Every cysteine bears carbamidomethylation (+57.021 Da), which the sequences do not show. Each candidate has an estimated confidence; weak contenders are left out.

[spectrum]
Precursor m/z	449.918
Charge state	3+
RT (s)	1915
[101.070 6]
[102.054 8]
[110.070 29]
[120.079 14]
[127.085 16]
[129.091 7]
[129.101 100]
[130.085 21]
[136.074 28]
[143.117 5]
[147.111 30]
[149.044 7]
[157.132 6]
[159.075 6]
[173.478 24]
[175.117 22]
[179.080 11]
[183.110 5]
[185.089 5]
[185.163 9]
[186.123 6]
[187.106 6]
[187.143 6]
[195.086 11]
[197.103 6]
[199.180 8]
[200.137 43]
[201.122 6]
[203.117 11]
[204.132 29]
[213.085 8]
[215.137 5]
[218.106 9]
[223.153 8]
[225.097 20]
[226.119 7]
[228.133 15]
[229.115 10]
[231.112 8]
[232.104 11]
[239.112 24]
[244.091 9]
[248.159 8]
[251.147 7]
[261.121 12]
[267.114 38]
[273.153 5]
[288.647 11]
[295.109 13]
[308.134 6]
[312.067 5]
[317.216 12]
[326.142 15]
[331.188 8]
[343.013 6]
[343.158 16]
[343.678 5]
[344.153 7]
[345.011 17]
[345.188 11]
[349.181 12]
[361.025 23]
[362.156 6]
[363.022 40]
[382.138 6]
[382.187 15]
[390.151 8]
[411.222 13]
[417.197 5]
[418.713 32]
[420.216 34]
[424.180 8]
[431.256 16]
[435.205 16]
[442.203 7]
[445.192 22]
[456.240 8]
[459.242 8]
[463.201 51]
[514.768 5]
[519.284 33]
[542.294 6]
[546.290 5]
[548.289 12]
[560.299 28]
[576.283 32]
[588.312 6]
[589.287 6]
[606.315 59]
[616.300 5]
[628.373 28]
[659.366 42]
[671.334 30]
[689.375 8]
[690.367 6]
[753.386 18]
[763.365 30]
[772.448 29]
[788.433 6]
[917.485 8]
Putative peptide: THSHILVENLGK
Conf.: very high
Modified residues: none | Formula: C59H98N18O18 | Cleavages seen: 10 of 11 | Precursor neutral mass: 1346.732 Da
Annotated peaks:
- y1, 147.111
- y2, 204.132
- y3, 317.216
- y4, 431.256
- y5, 560.299
- y6, 659.366
- y7, 772.448
- b2, 239.112
- b3, 326.142
- b4, 463.201
- b4++, 232.104
- b5, 576.283
- b5++, 288.647
- b6++, 345.188
- b7, 788.433
- b8++, 459.242
- y1-H2O, 129.101
- y1-NH3, 130.085
- y2-H2O, 186.123
- y2-NH3, 187.106
- b3-H2O, 308.134
- b4-H2O, 445.192
- a4, 435.205
- a5, 548.289
- internal VEN, 343.158
- internal HSH, 362.156
- internal LVEN, 456.240
- imm(E), 102.054
- imm(H), 110.070

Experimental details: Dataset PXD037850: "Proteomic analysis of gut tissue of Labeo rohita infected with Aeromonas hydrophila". The sample comes from Labeo rohita. Sample conditions: material: intestine tissue; treatment: vehicle (PBS injection); time: 48 hours post infection. Digestion: trypsin. The mass spectrometer used was Orbitrap Fusion, with HCD as the fragmentation method.